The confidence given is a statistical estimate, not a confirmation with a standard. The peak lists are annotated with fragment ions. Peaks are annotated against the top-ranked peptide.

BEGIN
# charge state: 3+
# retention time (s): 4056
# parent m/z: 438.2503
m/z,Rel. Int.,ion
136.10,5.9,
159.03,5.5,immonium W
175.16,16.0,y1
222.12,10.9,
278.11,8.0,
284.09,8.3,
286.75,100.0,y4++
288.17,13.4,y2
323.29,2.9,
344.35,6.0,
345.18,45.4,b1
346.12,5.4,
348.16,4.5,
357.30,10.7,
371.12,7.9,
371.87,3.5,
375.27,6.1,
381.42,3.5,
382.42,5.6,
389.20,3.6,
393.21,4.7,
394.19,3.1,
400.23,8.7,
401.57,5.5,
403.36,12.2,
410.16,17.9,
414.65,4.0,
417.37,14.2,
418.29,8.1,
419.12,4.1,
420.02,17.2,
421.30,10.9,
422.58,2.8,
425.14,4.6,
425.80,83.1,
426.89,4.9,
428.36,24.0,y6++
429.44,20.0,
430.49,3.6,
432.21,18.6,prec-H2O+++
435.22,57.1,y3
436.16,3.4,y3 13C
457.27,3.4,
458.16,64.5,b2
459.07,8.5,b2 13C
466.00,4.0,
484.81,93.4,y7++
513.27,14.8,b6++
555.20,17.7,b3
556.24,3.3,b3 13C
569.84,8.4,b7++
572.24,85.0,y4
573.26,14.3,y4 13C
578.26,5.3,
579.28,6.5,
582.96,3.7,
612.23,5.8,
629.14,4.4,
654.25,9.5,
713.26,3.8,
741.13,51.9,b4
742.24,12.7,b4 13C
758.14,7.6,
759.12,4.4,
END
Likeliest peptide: (tmt)-DLPWHFLR [99%]
Mods: a TMT 6/10/11-plex tag on the N-terminus; Theoretical neutral mass: 1311.7291 Da; Precursor error: -0.0 ppm; Intensity explained: 63%; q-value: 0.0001; Species: Mus musculus

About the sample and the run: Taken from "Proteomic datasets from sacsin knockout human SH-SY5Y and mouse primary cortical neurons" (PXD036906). The sample was obtained from Mus musculus. Peptides were produced with trypsin as the protease. The spectra were recorded with CID fragmentation. MS2 resolution: low (0.5 m/z tolerance).